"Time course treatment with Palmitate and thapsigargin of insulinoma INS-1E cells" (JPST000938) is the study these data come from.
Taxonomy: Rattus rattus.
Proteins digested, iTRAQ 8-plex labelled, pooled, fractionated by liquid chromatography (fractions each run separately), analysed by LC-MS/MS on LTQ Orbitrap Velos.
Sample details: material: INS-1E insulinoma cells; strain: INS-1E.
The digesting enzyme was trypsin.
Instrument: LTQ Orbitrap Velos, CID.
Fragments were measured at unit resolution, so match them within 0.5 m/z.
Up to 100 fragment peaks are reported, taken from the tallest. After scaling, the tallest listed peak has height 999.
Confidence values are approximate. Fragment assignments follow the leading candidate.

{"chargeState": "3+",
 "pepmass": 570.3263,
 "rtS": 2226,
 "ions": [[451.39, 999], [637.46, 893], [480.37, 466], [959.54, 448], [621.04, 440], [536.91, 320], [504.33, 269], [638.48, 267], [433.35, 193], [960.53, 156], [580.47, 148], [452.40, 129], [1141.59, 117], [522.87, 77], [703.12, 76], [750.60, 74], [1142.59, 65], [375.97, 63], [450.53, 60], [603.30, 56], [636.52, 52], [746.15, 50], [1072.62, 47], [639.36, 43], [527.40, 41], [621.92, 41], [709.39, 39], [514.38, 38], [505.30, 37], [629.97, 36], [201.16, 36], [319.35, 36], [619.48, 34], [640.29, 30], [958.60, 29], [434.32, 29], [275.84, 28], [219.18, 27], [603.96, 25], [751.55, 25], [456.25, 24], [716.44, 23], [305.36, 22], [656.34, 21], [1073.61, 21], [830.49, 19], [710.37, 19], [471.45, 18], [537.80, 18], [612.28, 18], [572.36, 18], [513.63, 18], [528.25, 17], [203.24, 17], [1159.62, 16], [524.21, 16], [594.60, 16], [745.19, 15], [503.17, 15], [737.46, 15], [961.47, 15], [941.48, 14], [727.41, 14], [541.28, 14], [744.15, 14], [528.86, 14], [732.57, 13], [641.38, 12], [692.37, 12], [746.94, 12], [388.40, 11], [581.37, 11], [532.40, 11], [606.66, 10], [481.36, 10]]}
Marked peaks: [(451.39, "y1"), (275.84, "y2²⁺"), (637.46, "y3"), (319.35, "y3²⁺"), (750.60, "y4"), (375.97, "y4²⁺"), (603.30, "y8²⁺"), (433.35, "b1"), (504.33, "b2"), (716.44, "b4"), (830.49, "b5"), (959.54, "b6"), (480.37, "b6²⁺"), (1072.62, "b7"), (536.91, "b7²⁺"), (1159.62, "b8"), (580.47, "b8²⁺"), (619.48, "y3-H2O"), (1141.59, "b8-H2O"), (621.04, "b9-H2O²⁺"), (452.40, "y1 M+1"), (505.30, "b2 M+1"), (638.48, "y3 M+1"), (751.55, "y4 M+1"), (960.53, "b6 M+1"), (1073.61, "b7 M+1")]
Candidate: [iTRAQ8plex]-QAPDNEISVK[iTRAQ8plex], high, 99%
Modifications: an iTRAQ 8-plex tag on the N-terminus and an iTRAQ 8-plex tag on K10; Molecular formula: C60[13C]14H125N19[15N]2O24; Precursor error: -2.7 ppm; Matched intensity: 81%; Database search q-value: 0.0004; Neutral mass: 1707.957 Da